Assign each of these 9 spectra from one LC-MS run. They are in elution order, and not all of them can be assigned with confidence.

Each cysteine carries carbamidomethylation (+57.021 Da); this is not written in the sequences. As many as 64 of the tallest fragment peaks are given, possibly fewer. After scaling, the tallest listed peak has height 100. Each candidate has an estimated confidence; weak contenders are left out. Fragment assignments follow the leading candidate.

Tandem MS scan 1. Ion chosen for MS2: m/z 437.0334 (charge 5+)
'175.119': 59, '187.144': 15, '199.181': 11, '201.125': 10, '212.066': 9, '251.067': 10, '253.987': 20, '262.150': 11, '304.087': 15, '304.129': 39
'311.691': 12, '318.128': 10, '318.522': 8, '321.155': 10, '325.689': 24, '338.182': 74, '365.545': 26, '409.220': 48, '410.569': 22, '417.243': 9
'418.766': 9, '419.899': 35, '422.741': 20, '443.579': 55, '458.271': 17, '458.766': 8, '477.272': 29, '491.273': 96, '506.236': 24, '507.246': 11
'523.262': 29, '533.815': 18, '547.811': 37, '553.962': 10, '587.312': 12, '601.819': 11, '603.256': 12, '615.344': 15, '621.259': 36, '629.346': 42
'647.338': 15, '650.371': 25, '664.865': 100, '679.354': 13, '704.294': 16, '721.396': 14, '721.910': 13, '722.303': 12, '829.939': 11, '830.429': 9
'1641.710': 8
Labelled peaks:
ion	m/z
y1	175.119
y2	338.182
y3	409.220
y4	523.262
b5	650.371
b5 2+	325.689
b7 2+	422.741
b8 2+	491.273
b9 2+	547.811
b9 3+	365.545
b10 2+	629.346
b10 3+	419.899
b11 2+	664.865
b11 3+	443.579
y2-NH3	321.155
y4-NH3	506.236
y5-NH3	621.259
y6-NH3	722.303
int. PPHIYA	679.354
ID: KRHEVPPHIYAITDNAYR picked at isotope +1 - 0.99
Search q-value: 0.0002

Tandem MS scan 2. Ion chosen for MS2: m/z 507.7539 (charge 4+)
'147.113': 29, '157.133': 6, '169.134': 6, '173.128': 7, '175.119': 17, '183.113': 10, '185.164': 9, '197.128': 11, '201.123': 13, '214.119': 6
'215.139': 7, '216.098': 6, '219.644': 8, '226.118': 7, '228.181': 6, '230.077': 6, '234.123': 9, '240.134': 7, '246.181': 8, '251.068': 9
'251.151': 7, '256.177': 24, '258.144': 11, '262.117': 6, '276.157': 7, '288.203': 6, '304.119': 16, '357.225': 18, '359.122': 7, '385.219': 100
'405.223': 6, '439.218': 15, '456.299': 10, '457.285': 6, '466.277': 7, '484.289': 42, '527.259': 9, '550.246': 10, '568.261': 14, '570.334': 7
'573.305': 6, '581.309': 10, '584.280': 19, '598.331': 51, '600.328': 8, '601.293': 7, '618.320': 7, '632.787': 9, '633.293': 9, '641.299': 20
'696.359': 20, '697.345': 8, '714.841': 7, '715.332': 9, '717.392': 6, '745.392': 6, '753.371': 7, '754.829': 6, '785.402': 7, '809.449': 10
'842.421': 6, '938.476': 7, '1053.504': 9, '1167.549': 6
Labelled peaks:
ion	m/z
y1	147.113
y2	276.157
y3	439.218
y4	568.261
y5	696.359
y6	809.449
y6 2+	405.223
y7	938.476
y8	1053.504
y8 2+	527.259
y9	1167.549
y9 2+	584.280
y10 2+	641.299
y11 2+	714.841
b2	256.177
b3	385.219
b4	484.289
b5	598.331
b6	745.392
y2-H2O	258.144
y4-H2O	550.246
y10-NH3 2+	632.787
b4-H2O	466.277
b5-NH3	581.309
b7-NH3	842.421
b13-H2O 2+	785.402
a2	228.181
a3	357.225
a5	570.334
int. VN	214.119
int. ND	230.077
int. NF-CO	234.123
int. NF	262.117
int. NDE	359.122
y10-NH3 2+ isotope	633.293
ID: RVEVNFNNDEIKEYEK picked at isotope +2 - 0.99
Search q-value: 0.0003

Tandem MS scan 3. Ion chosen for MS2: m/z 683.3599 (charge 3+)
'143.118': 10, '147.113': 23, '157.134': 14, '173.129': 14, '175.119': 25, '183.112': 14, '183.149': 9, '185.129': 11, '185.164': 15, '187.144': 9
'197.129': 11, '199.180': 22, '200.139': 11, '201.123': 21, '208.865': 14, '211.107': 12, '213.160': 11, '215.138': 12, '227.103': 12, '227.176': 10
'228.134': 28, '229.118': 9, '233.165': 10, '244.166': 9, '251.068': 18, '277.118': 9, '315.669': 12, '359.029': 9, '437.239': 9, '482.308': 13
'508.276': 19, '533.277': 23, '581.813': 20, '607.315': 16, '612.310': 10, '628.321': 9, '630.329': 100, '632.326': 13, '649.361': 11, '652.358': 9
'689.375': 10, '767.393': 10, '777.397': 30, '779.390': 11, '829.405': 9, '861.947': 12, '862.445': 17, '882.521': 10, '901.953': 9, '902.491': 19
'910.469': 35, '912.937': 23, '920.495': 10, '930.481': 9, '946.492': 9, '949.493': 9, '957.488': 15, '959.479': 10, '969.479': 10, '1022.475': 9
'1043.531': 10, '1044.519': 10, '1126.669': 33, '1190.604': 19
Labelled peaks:
ion	m/z
y1	147.113
y5	533.277
y6	630.329
y6 2+	315.669
y7	777.397
y15 2+	861.947
y16 2+	910.469
y16 3+	607.315
b2	228.134
y16-NH3 2+	901.953
b2-NH3	211.107
a2	200.139
int. PPEI	437.239
y15 2+ isotope	862.445
ID: INPPEISKDYLFPPGMTK picked at isotope +1 - 0.90
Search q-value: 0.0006

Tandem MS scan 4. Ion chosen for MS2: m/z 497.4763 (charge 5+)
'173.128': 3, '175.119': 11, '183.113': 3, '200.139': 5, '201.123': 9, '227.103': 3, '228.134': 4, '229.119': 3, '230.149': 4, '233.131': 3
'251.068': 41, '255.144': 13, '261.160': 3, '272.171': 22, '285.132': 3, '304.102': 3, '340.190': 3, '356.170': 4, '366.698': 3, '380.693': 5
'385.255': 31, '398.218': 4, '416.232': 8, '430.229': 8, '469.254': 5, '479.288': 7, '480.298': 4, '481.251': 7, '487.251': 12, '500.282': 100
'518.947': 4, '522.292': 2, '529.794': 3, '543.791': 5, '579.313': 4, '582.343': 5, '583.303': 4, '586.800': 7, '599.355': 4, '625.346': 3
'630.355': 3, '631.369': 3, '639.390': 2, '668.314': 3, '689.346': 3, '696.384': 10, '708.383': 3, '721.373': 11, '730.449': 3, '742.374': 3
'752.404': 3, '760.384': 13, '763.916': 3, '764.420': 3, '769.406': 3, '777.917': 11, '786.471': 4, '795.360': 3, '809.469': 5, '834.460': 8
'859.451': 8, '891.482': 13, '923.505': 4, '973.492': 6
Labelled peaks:
ion	m/z
y1	175.119
y2	272.171
y3	385.255
y4	500.282
y5	599.355
b2	230.149
b6	689.346
b7	760.384
b7 2+	380.693
b8	859.451
b8 2+	430.229
b9	973.492
b9 2+	487.251
b10 2+	543.791
b11 2+	579.313
b13 2+	721.373
b13 3+	481.251
b14 2+	777.917
b14 3+	518.947
b15 2+	834.460
b16 2+	891.482
y2-NH3	255.144
b7-H2O	742.374
b14-NH3 2+	769.406
int. TV-CO	173.128
int. TV-H2O	183.113
int. NL-CO	200.139
int. TV	201.123
int. NL	228.134
int. DI	229.119
int. FH	285.132
int. AFH	356.170
int. FHI	398.218
int. LAFH	469.254
ID: TKKSDEAVNLAFHILNTVDIPR picked at isotope +2 - 0.99
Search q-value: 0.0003

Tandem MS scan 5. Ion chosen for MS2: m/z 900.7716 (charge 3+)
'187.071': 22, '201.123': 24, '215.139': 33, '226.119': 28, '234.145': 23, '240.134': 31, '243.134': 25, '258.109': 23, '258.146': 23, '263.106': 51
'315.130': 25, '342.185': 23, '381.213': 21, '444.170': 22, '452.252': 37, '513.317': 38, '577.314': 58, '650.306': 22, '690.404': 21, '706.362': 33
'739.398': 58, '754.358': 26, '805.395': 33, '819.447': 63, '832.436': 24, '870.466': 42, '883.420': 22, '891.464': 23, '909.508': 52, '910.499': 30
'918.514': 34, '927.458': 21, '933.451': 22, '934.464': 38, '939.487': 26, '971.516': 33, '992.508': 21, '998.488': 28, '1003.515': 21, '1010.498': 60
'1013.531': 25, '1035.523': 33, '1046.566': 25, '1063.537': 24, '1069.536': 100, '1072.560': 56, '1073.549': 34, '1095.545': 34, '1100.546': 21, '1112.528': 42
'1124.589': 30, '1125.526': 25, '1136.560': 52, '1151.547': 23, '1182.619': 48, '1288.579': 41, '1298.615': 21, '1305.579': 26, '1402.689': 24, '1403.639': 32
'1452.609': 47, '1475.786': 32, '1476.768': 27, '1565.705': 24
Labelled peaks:
ion	m/z
y2	234.145
y3	381.213
y4	452.252
y7	739.398
y9	909.508
y10	1069.536
y11	1182.619
b2	187.071
b3	315.130
b4	444.170
ID: ADQELM[Oxidation]VYAHDNIICGITSVAFSK picked at isotope +2 - 0.80; or ADQELM[Oxidation]VYAHDN[Deamidated]IICGITSVAFSK picked at isotope +1 - 0.10

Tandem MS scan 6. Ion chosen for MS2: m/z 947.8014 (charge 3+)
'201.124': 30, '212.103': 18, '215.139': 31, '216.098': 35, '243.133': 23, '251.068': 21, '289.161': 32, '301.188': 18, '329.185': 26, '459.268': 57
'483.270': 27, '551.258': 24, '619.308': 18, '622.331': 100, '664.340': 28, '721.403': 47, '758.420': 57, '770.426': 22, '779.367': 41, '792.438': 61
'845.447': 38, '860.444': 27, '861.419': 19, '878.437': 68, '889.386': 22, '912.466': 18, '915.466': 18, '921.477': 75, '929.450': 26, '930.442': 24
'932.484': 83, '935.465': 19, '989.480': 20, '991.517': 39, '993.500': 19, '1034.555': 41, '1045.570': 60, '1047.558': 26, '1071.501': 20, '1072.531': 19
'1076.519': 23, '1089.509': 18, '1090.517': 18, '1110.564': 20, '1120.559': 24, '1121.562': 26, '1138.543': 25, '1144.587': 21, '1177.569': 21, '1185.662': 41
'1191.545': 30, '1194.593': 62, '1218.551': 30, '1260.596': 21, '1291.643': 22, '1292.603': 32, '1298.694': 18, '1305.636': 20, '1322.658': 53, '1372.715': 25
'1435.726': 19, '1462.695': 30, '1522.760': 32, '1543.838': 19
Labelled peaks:
ion	m/z
y2	289.161
y4	459.268
y5	622.331
y6	721.403
y7	792.438
y8	921.477
y9	1034.555
y10	1194.593
y11	1322.658
y12	1435.726
y13	1522.760
y16 2+	932.484
b3	216.098
b4	329.185
b10	889.386
b12	1089.509
b13	1218.551
y10-NH3	1177.569
y11-NH3	1305.636
y20-H2O 2+	1110.564
b12-H2O	1071.501
a4	301.188
int. SL	201.124
int. IT	215.139
int. LE	243.133
b12 isotope	1090.517
ID: SGAITGDSAESLEVSIQCLEAVYGINR picked at isotope +2 - 0.99
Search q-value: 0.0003

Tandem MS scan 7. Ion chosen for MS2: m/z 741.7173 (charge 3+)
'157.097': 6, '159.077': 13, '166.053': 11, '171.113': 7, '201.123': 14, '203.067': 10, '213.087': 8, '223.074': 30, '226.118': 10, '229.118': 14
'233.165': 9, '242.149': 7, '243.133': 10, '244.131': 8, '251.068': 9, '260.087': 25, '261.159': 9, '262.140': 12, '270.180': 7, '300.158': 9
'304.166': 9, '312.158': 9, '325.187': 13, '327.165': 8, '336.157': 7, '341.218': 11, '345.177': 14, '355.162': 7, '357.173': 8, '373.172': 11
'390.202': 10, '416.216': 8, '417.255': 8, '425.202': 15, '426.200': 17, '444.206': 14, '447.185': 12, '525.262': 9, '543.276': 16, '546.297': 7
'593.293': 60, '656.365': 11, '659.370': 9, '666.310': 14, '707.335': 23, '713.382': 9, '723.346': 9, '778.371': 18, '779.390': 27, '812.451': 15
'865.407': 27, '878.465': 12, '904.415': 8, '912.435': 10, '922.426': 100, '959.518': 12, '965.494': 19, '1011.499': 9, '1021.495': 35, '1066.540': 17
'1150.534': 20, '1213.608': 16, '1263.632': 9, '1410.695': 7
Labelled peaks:
ion	m/z
y2	262.140
y3	425.202
y5	593.293
y6	707.335
y7	778.371
y8	865.407
y9	922.426
y10	1021.495
y11	1150.534
y12	1263.632
y13	1410.695
b2	203.067
b3	260.087
b4	373.172
b5	444.206
b6	543.276
b7	656.365
b8	713.382
b9	812.451
b10	959.518
y2-H2O	244.131
y9-H2O	904.415
b4-H2O	355.162
b5-H2O	426.200
b6-H2O	525.262
a4	345.177
a5	416.216
int. GV	157.097
int. SA	159.077
int. GL	171.113
int. EV-CO	201.123
int. EV	229.118
int. FL-CO	233.165
int. GLA	242.149
int. LE	243.133
int. FL	261.159
int. VLG	270.180
int. GVF	304.166
int. GLAV	341.218
int. FLE	390.202
int. PAYD	447.185
ID: SDGLAVLGVFLEVGSANPAYDK picked at isotope +1 - 0.99
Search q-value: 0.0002

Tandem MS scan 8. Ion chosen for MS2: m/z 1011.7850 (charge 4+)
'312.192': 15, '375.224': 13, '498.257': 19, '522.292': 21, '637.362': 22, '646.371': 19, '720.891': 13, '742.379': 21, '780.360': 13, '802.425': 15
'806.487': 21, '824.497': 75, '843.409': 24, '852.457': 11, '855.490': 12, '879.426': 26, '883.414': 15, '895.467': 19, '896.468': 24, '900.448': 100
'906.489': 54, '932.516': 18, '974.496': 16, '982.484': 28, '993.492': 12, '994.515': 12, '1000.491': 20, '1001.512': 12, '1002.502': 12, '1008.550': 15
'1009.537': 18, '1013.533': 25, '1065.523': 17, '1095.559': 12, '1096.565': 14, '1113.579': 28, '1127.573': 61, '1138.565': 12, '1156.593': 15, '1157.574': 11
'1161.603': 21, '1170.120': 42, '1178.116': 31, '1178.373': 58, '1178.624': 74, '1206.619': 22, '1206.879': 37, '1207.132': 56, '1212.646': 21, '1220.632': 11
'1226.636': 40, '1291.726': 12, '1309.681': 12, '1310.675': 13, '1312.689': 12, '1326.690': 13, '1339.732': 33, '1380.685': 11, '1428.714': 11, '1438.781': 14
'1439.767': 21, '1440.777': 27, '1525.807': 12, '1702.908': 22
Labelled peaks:
ion	m/z
y3	375.224
y4	522.292
y6	742.379
y8	900.448
y9	1013.533
y10	1127.573
y11	1226.636
y12	1339.732
y13	1438.781
y14	1525.807
y22 2+	1170.120
b8	824.497
b14	1440.777
b14 2+	720.891
b15 2+	802.425
b16	1702.908
y8-NH3	883.414
y9-H2O 2+	498.257
y22-NH3 2+	1161.603
b8-H2O	806.487
b13-H2O	1291.726
b13-H2O 2+	646.371
int. PLT	312.192
ID: ESGKPILVPLTSSMYVPGTLENTTSVLVNIGTGYFVEK picked at isotope +3 - 0.85; or something unlisted - 0.15
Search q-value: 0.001

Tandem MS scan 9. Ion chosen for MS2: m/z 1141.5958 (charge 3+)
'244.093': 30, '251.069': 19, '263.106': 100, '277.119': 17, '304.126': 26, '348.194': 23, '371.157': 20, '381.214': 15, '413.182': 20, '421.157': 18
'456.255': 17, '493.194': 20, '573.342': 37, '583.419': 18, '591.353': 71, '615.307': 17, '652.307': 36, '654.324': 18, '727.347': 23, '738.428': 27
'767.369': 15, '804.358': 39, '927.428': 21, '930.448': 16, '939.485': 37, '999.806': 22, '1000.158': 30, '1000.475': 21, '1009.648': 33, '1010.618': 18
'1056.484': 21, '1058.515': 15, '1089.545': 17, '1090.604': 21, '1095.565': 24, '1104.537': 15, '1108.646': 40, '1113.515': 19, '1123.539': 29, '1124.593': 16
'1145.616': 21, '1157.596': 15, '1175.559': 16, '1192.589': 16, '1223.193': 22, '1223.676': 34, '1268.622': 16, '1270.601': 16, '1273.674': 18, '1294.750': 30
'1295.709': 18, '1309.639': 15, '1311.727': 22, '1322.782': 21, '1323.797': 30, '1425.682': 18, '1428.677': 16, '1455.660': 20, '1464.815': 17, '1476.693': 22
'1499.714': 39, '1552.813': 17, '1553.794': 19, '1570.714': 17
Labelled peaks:
ion	m/z
y3	381.214
y5	591.353
y6	738.428
y10	1108.646
y12	1294.750
b3	348.194
y5-H2O	573.342
ID: IAYLNGLDSPIAGADGQNDAGLSVGSLLFPLFSK picked at isotope +2 - 0.30; or IAYLN[Deamidated]GLDSPIAGADGQNDAGLSVGSLLFPLFSK picked at isotope +1 - 0.25; or something unlisted - 0.45

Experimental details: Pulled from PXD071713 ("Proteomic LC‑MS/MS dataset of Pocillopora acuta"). Organism(s): Pocillopora acuta. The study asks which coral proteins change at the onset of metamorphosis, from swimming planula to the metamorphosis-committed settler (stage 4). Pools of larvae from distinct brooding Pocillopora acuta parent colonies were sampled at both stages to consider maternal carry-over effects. Sample conditions: material: whole larvae (pool of 10); time: planula larva. Proteins were digested with trypsin. Recorded with HCD fragmentation (instrument: Q Exactive HF).